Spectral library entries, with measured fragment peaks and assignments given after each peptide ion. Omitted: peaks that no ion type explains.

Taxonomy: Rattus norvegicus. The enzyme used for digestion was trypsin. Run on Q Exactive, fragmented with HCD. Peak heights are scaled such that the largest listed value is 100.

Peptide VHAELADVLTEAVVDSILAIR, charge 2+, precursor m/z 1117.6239
175.119 21 y(1)
209.104 10 int. HA
209.139 12 a(2)
237.135 92 b(2)
308.171 55 b(3)
359.240 10 y(3)
437.214 54 b(4)
451.230 13 int. HAEL
472.324 9 y(4)
522.307 16 a(5)
550.298 45 b(5)
621.335 37 b(6)
672.440 40 y(6)
736.361 64 b(7)
787.465 17 y(7)
807.436 13 a(8)
835.429 68 b(8)
886.535 25 y(8)
948.513 35 b(9)
985.601 21 y(9)
1056.638 43 y(10)
1160.592 9 b(11)-H2O
1178.606 9 b(11)
1185.680 33 y(11)
1249.646 15 b(12)
1286.731 84 y(12)
1348.706 11 b(13)
1399.815 100 y(13)
1498.883 43 y(14)
1613.909 56 y(15)
1684.947 67 y(16)
1798.042 30 y(17)
1927.079 24 y(18)
1998.111 47 y(19)
Probability correct: 99%

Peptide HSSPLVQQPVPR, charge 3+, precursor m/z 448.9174
158.092 12 y(1)-NH3
175.119 62 y(1)
197.104 14 a(2)
225.098 66 b(2)
255.145 24 y(2)-NH3
272.172 33 y(2)
312.129 16 b(3)
468.292 100 y(4)
522.268 58 b(5)
579.323 13 y(5)-NH3
596.348 16 y(5)
621.332 16 b(6)
707.380 14 y(6)-NH3
724.407 12 y(6)
Probability correct: 99%

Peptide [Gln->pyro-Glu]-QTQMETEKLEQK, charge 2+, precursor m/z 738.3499
147.113 68 y(1)
257.160 21 y(2)-H2O
258.144 87 y(2)-NH3
275.170 22 y(2)
323.134 60 b(3)-H2O
341.145 100 b(3)
386.202 26 y(3)-H2O
404.209 16 y(3)
472.183 25 b(4)
517.295 17 y(4)
645.388 16 y(5)
774.432 14 y(6)
875.487 46 y(7)
1004.523 35 y(8)
1135.545 26 y(9)
1201.520 17 b(10)
Probability correct: 90%